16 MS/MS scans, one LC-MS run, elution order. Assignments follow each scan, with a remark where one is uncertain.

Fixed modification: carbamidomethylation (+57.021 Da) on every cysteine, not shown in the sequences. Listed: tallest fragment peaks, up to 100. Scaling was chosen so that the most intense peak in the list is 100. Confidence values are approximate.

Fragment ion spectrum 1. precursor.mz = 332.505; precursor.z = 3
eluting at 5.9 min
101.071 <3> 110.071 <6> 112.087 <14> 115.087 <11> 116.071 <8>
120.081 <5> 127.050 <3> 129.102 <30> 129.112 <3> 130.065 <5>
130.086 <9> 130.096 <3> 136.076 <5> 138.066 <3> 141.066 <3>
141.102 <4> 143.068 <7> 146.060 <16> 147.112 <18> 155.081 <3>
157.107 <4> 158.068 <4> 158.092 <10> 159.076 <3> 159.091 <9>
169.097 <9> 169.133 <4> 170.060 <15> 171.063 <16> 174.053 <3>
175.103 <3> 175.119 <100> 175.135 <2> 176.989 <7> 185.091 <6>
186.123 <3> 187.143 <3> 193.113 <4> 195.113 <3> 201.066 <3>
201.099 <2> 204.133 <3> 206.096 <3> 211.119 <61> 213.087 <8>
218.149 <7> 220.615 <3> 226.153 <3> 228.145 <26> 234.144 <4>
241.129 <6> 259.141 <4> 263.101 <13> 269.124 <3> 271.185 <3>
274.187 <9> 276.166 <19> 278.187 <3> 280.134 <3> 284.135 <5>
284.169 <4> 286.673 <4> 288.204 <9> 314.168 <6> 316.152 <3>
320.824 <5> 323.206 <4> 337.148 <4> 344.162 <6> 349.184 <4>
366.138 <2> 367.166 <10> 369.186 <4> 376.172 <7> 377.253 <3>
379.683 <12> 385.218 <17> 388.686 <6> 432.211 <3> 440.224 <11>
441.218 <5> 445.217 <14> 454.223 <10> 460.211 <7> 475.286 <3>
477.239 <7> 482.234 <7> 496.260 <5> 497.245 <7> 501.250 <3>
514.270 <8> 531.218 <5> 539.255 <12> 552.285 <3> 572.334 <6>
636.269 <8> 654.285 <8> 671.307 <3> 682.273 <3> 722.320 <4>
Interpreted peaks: -
Rank 1: not identified

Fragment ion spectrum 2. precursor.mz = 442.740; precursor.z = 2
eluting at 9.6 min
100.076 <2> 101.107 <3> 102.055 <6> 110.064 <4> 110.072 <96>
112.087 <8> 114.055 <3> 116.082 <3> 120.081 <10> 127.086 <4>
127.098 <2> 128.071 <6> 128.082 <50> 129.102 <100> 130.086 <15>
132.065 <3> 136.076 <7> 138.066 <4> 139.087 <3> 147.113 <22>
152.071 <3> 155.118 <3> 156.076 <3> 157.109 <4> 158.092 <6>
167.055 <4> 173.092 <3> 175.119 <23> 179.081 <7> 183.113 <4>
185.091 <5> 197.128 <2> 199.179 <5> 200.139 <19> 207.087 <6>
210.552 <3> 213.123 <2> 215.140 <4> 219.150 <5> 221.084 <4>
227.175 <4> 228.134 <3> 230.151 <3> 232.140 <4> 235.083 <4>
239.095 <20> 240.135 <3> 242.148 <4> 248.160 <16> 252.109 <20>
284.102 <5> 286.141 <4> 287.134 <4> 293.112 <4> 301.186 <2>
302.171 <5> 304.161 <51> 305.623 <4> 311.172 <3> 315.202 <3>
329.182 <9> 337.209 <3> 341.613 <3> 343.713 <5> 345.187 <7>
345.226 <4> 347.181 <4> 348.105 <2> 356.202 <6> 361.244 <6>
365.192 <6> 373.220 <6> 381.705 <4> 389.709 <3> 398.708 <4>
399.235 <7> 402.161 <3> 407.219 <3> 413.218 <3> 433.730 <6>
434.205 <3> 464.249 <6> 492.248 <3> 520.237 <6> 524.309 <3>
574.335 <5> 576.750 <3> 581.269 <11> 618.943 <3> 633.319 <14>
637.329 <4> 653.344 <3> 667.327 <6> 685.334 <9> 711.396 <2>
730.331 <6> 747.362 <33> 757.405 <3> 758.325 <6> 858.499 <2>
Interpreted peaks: -
Rank 1: unassigned
Some peaks fit a peptide that may have been co-isolated: HNITDER/2 at m/z 442.71, with y1 175.119, b2 252.109, y2 304.161, b3 365.192, y4 520.237, b5 581.269, y5 633.319, y6 747.362

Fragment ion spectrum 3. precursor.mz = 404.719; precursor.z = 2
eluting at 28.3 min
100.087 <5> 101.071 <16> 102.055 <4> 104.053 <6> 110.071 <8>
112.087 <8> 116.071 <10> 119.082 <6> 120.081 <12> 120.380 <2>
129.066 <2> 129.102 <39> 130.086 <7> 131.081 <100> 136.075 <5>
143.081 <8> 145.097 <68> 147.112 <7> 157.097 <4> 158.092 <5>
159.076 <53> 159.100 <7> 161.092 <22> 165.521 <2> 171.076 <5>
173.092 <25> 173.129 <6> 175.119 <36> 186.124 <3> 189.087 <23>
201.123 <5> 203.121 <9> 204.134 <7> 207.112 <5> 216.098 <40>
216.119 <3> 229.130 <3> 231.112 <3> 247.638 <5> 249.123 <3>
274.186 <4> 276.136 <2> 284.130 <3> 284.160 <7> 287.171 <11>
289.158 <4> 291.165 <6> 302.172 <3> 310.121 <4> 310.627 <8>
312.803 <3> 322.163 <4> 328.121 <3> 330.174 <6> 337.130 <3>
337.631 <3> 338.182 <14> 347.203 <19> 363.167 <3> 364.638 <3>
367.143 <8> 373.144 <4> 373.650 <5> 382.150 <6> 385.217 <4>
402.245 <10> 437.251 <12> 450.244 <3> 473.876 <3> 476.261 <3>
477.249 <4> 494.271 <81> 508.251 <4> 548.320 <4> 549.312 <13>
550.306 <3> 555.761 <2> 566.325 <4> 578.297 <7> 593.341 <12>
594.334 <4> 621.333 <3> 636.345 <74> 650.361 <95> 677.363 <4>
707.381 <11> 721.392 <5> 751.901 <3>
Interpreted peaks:
175.119,y1
347.203,y3
494.271,y4
247.638,y4^2
593.341,y5
650.361,y6
721.392,y7
159.076,b2
216.098,b3
158.092,y1-NH3
229.130,y2-NH3
330.174,y3-NH3
476.261,y4-H2O
477.249,y4-NH3
131.081,a2
101.071,AG-CO internal
129.066,AG internal
129.102,GV-CO internal
145.097,TA-CO internal
157.097,GV internal
173.092,TA internal
231.112,FT-H2O internal
249.123,FT internal
112.087,R-NH3 immonium
120.081,F immonium
Rank 1: SAGVFTAR
Posterior probability: 0.90
Could also be: n/a

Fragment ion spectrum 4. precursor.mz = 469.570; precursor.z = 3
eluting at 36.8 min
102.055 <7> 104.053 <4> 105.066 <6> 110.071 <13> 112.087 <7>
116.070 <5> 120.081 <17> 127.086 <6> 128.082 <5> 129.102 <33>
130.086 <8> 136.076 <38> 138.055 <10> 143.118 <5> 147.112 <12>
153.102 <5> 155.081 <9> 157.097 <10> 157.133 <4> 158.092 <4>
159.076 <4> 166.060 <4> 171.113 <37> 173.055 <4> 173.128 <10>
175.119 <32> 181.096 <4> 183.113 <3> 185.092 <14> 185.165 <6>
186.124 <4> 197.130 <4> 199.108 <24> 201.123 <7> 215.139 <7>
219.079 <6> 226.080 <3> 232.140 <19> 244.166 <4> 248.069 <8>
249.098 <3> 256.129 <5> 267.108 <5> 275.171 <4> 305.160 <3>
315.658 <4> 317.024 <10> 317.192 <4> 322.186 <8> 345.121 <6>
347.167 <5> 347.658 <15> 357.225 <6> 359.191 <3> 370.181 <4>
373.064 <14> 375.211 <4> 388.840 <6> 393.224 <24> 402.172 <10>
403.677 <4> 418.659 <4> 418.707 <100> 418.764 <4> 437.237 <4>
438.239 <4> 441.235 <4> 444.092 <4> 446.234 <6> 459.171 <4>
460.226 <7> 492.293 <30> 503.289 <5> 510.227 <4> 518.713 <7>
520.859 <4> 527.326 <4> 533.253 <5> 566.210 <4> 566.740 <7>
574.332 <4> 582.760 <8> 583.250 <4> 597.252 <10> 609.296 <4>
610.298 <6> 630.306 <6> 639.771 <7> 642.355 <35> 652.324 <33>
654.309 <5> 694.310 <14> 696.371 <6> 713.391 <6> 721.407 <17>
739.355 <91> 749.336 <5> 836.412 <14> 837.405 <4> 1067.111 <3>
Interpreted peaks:
147.112,y1
510.227,y4
597.252,y5
694.310,y6
347.658,y6^2
357.225,b3
527.326,b5
642.355,b6
713.391,b7
129.102,y1-H2O
130.086,y1-NH3
116.070,y2-NH3^2
533.253,y5-CH4SO
630.306,y6-CH4SO
315.658,y6-CH4SO^2
696.371,b7-NH3
104.053,M immonium
112.087,R-NH3 immonium
Rank 1: RSLLGDAPSDM[+15.9949]TK
Posterior probability: 0.90
Could also be: n/a
Another precursor seems to contribute: TPSCVAFR/2 at m/z 469.23, with y1 175.119, b2 199.108, y2 322.186, y3 393.224, y4 492.293, y5 652.324, y6 739.355

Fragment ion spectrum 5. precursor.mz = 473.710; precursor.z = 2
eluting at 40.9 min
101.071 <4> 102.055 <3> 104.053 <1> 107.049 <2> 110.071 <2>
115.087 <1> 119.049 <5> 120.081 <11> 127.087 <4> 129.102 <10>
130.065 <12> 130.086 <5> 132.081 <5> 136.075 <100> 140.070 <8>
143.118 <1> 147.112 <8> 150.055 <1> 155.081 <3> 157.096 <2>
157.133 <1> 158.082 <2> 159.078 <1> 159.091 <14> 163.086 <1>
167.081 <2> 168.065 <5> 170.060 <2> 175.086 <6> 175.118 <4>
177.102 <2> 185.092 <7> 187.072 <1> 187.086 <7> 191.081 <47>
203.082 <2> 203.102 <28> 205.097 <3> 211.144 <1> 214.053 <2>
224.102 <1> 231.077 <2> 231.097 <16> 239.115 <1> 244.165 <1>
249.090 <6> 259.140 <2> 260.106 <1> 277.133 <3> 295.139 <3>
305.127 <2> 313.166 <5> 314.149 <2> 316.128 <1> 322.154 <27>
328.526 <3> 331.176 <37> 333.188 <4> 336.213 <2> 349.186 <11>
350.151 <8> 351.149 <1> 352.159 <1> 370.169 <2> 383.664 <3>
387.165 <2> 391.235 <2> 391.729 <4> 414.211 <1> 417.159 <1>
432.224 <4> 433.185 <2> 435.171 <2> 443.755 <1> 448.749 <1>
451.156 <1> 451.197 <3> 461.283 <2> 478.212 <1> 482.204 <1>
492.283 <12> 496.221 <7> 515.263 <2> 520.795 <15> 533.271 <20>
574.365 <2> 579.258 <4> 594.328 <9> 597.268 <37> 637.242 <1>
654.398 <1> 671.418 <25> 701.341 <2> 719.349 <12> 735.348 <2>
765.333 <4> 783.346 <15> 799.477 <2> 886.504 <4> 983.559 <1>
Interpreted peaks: -
Rank 1: no confident match
Some peaks fit a peptide that may have been co-isolated: TEFGPSQPLKGTR/3 at m/z 473.25, with y1 175.118, b2 231.097, y3 333.188, y4 461.283, y5 574.365, y6 671.418, y7 799.477, y9 983.559

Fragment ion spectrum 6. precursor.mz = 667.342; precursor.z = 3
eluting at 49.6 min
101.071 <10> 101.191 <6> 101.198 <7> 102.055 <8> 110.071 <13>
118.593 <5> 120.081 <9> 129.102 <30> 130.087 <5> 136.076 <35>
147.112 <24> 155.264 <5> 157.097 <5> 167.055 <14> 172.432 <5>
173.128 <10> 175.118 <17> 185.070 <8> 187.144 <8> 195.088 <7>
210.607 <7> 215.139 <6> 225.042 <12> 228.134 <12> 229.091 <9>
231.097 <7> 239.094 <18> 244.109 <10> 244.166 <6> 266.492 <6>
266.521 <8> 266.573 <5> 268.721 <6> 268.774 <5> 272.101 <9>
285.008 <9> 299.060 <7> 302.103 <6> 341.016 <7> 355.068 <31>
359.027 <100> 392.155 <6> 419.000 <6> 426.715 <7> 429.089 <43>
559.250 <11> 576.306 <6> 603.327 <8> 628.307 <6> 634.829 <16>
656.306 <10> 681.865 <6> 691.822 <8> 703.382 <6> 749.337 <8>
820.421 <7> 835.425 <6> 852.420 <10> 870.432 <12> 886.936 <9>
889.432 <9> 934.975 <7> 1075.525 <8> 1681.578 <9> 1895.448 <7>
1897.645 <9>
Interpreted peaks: -
Rank 1: no reliable match

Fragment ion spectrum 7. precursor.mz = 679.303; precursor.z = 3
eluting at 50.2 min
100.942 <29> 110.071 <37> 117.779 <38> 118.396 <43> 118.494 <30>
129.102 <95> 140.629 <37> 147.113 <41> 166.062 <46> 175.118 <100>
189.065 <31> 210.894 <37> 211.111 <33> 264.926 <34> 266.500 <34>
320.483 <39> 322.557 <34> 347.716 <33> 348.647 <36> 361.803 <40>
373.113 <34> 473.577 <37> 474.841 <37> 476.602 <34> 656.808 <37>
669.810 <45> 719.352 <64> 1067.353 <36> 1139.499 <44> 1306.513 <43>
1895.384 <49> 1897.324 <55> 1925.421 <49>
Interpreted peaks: -
Rank 1: unassigned

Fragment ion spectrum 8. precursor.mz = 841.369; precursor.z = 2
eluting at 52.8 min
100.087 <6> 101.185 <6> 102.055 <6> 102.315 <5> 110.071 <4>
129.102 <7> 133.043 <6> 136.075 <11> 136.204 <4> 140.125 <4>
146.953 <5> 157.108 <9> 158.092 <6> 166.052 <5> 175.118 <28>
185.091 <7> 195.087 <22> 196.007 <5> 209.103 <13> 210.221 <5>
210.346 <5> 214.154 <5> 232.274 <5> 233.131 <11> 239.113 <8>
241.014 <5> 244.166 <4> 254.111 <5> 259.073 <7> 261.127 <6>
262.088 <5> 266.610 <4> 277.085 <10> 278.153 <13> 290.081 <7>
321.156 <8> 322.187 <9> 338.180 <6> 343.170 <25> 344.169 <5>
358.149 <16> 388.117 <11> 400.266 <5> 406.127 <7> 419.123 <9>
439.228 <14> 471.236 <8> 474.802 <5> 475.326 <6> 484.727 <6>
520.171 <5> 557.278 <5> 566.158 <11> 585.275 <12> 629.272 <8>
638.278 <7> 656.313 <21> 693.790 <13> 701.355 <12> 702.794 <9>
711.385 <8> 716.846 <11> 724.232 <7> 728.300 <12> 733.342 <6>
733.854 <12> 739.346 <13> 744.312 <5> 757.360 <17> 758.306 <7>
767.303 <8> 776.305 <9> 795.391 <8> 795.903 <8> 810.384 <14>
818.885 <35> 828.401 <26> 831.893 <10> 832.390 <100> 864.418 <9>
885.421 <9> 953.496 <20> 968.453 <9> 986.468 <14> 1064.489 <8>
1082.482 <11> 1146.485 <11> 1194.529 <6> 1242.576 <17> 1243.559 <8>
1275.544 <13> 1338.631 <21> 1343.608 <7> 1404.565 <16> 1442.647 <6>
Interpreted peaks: -
Rank 1: unassigned

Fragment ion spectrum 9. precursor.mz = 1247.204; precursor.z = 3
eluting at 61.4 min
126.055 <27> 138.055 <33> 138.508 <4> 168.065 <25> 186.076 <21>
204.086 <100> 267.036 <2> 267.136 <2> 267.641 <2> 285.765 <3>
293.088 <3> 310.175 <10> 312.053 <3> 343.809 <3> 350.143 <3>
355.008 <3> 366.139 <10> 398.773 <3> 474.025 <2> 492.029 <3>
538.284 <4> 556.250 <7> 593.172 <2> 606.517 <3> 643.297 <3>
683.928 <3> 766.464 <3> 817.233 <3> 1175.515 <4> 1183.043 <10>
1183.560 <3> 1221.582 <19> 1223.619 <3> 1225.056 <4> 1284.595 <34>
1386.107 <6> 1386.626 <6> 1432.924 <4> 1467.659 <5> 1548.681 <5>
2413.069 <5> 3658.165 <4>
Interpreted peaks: -
Rank 1: unidentified

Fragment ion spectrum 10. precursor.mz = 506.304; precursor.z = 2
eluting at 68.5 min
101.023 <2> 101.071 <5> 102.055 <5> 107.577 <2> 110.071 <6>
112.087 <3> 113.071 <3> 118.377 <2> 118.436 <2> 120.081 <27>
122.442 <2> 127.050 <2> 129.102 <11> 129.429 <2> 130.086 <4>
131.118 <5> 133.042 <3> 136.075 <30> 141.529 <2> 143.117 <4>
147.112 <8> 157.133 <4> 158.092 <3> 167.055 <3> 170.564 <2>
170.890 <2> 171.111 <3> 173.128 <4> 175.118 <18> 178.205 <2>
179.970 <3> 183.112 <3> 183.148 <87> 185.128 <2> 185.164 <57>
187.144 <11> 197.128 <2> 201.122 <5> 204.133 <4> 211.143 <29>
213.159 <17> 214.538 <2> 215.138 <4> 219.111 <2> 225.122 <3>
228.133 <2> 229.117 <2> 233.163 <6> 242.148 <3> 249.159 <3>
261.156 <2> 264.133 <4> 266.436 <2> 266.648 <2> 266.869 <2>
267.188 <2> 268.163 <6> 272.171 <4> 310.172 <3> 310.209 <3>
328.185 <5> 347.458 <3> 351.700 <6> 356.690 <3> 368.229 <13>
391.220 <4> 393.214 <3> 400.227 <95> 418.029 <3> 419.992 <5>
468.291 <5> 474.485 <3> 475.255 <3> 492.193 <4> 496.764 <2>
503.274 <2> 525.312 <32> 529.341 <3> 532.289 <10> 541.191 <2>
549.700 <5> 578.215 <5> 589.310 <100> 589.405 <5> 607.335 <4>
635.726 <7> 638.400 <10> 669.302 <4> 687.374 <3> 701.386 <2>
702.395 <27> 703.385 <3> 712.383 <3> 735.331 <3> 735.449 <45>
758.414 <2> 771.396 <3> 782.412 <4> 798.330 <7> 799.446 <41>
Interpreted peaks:
175.118,y1
532.289,y4
266.648,y4^2
589.310,y5
702.395,y6
351.700,y6^2
799.446,y7
400.227,y7^2
213.159,b2
310.209,b3
158.092,y1-NH3
468.291,y4-CH4SO
525.312,y5-CH4SO
638.400,y6-CH4SO
735.449,y7-CH4SO
782.412,y7-NH3
368.229,y7-CH4SO^2
185.164,a2
143.117,IG-CO internal
171.111,IG internal
183.148,LP-CO internal
211.143,LP internal
268.163,PIG internal
112.087,R-NH3 immonium
Rank 1: VLPIGPM[+15.9949]LR
Posterior probability: 0.70
Could also be: n/a

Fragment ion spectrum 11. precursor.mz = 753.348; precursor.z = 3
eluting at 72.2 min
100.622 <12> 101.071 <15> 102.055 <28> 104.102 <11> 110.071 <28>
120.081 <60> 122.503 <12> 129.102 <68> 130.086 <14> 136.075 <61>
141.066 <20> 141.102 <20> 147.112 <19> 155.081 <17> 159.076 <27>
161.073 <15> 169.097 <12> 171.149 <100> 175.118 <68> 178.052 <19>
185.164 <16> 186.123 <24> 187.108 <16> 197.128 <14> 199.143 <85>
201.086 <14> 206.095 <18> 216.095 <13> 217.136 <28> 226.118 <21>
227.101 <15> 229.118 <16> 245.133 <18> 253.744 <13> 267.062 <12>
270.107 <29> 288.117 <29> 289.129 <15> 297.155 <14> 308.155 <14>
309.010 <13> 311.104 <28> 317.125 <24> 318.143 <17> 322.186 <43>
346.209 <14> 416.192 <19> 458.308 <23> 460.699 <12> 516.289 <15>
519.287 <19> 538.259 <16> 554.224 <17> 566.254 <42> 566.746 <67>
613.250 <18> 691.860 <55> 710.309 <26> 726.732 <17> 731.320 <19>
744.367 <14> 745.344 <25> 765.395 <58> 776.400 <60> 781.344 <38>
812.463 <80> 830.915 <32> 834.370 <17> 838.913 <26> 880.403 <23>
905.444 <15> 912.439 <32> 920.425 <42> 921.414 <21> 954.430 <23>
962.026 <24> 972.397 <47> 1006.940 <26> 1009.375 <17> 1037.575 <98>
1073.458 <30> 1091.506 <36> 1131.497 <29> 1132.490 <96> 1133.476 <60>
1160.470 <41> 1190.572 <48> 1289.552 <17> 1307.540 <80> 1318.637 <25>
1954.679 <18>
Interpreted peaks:
175.118,y1
458.308,y4
812.463,y8
1037.575,y10
519.287,y10^2
691.860,y13^2
765.395,y14^2
830.915,y15^2
912.439,y16^2
159.076,b2
288.117,b3
141.066,b2-H2O
270.107,b3-H2O
297.155,QPA internal
101.071,Q immonium
102.055,E immonium
120.081,F immonium
136.075,Y immonium
Rank 1: ASEM[+15.9949]YMFCGKPQPAADALVR
Posterior probability: 0.75
Could also be: ASEMYM[+15.9949]FCGKPQPAADALVR, probability 0.20

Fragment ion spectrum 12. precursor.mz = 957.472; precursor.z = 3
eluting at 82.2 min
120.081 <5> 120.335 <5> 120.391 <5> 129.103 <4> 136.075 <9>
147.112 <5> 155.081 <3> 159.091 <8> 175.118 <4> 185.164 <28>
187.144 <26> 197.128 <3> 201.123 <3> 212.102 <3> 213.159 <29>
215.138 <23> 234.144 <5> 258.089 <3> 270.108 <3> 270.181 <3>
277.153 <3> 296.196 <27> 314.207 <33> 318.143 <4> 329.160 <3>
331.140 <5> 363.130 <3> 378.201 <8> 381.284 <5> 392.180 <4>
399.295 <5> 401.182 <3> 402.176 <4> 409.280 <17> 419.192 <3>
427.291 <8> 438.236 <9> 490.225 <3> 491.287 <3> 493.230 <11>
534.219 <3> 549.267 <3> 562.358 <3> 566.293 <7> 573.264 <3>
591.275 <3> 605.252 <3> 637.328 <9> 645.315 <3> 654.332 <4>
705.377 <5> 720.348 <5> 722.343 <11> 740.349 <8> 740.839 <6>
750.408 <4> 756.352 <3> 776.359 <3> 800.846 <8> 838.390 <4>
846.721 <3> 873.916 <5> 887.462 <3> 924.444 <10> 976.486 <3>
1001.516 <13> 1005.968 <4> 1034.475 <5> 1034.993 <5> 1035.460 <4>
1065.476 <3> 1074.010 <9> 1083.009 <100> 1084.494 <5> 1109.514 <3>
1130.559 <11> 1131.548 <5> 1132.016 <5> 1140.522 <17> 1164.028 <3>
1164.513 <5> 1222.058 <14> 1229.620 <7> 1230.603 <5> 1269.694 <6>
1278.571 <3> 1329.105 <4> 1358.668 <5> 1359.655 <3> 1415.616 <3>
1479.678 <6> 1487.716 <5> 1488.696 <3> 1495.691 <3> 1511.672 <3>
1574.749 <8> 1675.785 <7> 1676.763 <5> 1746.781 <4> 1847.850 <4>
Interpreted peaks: -
Rank 1: unknown

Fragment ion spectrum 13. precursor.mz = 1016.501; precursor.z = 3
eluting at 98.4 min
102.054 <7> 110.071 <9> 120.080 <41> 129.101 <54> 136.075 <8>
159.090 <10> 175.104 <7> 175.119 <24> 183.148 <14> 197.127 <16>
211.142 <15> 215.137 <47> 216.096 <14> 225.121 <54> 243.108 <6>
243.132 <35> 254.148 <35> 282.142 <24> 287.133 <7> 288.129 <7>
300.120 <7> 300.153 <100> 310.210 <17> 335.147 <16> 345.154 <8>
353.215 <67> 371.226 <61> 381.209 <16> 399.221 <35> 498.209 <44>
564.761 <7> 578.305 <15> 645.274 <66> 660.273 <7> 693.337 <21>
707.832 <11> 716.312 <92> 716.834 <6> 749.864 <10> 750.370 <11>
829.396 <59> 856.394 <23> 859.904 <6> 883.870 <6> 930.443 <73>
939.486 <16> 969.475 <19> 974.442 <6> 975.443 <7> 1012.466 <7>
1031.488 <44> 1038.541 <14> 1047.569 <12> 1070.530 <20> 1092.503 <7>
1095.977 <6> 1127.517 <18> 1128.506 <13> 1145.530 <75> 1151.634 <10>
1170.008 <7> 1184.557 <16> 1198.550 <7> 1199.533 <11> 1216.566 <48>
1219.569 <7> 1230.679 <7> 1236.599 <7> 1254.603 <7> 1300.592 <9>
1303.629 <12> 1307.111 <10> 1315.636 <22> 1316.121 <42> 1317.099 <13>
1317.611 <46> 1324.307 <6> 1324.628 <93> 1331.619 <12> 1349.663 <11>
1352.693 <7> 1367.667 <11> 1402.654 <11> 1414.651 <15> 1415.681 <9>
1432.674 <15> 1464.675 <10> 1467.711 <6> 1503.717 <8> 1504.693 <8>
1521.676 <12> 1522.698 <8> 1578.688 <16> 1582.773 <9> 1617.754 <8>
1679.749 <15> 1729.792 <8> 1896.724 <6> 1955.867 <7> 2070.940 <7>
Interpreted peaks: -
Rank 1: no peptide assigned

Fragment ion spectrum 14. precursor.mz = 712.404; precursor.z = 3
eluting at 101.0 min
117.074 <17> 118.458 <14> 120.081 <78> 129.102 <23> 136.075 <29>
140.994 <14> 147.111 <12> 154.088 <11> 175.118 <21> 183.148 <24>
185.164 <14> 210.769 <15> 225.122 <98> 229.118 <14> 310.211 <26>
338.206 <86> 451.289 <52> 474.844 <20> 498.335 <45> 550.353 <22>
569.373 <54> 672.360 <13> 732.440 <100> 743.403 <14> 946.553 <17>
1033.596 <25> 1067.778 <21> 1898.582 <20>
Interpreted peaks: -
Rank 1: unidentified

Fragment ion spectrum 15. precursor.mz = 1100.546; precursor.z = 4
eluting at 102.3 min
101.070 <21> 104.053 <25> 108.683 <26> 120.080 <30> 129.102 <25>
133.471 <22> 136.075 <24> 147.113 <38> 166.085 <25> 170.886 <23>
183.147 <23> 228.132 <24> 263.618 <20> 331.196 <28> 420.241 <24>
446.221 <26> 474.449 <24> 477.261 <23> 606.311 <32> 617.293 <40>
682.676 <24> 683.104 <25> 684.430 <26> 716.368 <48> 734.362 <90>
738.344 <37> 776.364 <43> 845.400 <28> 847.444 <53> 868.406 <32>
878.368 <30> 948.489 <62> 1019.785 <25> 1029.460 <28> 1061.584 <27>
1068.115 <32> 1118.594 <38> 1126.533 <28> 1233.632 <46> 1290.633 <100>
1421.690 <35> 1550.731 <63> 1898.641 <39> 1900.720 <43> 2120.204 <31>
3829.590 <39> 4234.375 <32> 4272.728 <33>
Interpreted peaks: -
Rank 1: no confident match

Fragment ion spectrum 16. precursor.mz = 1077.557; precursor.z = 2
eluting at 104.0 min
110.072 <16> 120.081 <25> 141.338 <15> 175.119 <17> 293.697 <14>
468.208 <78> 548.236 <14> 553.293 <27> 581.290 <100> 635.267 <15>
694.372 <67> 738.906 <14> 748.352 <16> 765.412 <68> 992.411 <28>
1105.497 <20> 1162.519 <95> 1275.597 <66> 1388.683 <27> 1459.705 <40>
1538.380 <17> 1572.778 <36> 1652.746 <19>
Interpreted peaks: -
Rank 1: none found

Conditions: Source species: Marchantia polymorpha. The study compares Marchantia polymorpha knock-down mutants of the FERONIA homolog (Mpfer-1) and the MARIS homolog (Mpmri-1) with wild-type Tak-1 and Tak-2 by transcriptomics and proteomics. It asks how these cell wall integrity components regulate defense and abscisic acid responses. Sample details: run type: fraction series; material: thallus with rhizoids; pooled conditions: Tak-1, Tak-2, Mpfer-1, Mpmri-1; extract: strong cation exchange fractionation; fraction: SCX fraction 8. The proteins underwent trypsin digestion. MS2 spectra: HCD, acquired on Q Exactive Plus.